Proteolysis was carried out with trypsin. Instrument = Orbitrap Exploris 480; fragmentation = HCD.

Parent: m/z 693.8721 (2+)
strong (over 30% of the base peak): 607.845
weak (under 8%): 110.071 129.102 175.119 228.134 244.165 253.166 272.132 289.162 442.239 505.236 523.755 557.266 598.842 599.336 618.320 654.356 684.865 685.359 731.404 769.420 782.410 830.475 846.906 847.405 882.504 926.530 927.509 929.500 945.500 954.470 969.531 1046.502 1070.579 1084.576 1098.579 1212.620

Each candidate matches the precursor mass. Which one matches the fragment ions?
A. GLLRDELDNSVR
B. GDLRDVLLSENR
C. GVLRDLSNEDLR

B, i.e. GDLRDVLLSENR.

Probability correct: 0.99
Assigned peaks:
y_1	175.119
y_2-NH3	272.132
y_2	289.162
b_4	442.239
y_4	505.236
b_5	557.266
y_10-H2O(2+)	598.842
y_10-NH3(2+)	599.336
y_10(2+)	607.845
y_5	618.320
parent-H2O(2+)	684.865
parent-NH3(2+)	685.359
y_6	731.404
b_7	769.420
y_7	830.475
b_8	882.504
y_8	945.500
b_9	969.531
a_10	1070.579
y_9-NH3	1084.576
b_10	1098.579
b_11	1212.620